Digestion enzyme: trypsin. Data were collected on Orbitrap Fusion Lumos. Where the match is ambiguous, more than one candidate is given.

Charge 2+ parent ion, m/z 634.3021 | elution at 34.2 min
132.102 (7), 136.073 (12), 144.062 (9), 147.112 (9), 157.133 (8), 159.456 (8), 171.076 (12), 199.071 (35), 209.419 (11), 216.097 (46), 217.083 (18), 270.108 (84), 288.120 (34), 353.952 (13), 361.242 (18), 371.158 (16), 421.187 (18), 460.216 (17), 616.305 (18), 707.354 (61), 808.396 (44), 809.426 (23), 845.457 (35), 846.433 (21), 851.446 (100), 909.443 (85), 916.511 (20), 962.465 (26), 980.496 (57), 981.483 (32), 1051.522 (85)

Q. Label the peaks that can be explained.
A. 147.112 y1 | 707.354 y6 | 808.396 y7 | 909.443 y8 | 980.496 y9 | 1051.522 y10 | 217.083 b2 | 288.120 b3 | 962.465 y9-H2O | 199.071 b2-H2O | 270.108 b3-H2O | 216.097 internal-TGG

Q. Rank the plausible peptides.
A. DTAATTGGIM[Oxidation]WK (99%)

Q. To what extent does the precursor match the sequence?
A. Computed m/z 634.3030, giving -1.4 ppm error.

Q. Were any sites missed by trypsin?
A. Zero.